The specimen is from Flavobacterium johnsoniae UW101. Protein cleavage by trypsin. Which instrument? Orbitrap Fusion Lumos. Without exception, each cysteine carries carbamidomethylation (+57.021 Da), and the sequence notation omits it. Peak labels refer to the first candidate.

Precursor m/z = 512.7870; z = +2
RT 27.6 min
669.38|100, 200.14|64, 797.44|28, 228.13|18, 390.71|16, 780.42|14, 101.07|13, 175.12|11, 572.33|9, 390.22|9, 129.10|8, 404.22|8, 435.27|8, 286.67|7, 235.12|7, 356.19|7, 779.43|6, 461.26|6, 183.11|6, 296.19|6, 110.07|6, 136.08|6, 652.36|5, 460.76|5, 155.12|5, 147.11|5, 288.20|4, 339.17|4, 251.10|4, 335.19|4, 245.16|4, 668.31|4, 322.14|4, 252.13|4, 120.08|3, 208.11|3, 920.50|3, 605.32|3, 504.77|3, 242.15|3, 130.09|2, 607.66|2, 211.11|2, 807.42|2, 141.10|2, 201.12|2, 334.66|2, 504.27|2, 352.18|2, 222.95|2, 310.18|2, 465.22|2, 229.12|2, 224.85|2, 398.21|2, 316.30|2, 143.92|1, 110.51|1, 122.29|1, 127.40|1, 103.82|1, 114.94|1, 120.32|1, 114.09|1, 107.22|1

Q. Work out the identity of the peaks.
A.
- 175.12: y1
- 288.20: y2
- 435.27: y3
- 572.33: y4
- 286.67: y4^2+
- 669.38: y5
- 335.19: y5^2+
- 797.44: y6
- 228.13: b2
- 356.19: b3
- 652.36: y5-NH3
- 780.42: y6-NH3
- 390.71: y6-NH3^2+
- 211.11: b2-NH3
- 339.17: b3-NH3
- 200.14: a2
- 504.27: p-NH3^2+
- 235.12: internal PH
- 242.15: internal IQ
- 101.07: immonium Q
- 110.07: immonium H
- 120.08: immonium F

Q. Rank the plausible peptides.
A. NIQPHFLR [0.99]

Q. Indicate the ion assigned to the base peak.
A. The peak at m/z 669.38 comes from y5, that is, the last 5 residues (PHFLR), charge 1+.

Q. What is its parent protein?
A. Hypothetical lipoprotein (Fjoh_4494, A5FBB7), residues 381 to 388.